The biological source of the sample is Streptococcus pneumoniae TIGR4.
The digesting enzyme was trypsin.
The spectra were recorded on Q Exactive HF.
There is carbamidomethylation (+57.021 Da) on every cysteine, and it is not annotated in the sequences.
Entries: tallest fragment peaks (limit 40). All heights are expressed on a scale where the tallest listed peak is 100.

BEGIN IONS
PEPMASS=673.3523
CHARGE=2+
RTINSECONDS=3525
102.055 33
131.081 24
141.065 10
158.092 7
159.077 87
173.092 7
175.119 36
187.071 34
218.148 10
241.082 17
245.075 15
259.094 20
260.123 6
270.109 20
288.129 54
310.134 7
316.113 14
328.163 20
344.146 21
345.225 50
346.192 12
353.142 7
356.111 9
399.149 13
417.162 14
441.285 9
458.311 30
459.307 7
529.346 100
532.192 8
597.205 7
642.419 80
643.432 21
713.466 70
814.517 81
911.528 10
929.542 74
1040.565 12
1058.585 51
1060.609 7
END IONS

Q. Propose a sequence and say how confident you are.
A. TGEEDTAIAIGLR - almost certain, 99%

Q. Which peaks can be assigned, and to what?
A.
* 102.055 = imm E
* 131.081 = a2
* 141.065 = b2-H2O
* 158.092 = y1-NH3
* 159.077 = b2
* 173.092 = int TA
* 175.119 = y1
* 187.071 = int GE
* 241.082 = int EE-H2O
* 245.075 = int ED
* 259.094 = int EE
* 260.123 = a3
* 270.109 = b3-H2O
* 316.113 = int GEE
* 345.225 = y3
* 399.149 = b4-H2O
* 417.162 = b4
* 441.285 = y4-NH3
* 458.311 = y4
* 529.346 = y5
* 532.192 = b5
* 713.466 = y7
* 814.517 = y8
* 911.528 = y9-H2O
* 929.542 = y9
* 1040.565 = y10-H2O
* 1058.585 = y10

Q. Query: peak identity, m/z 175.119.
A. m/z 175.119 is identified as y1, representing the last residue (R), charge 1+.

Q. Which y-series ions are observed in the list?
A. y1, y3, y4, y5, y7, y8, y9 and y10.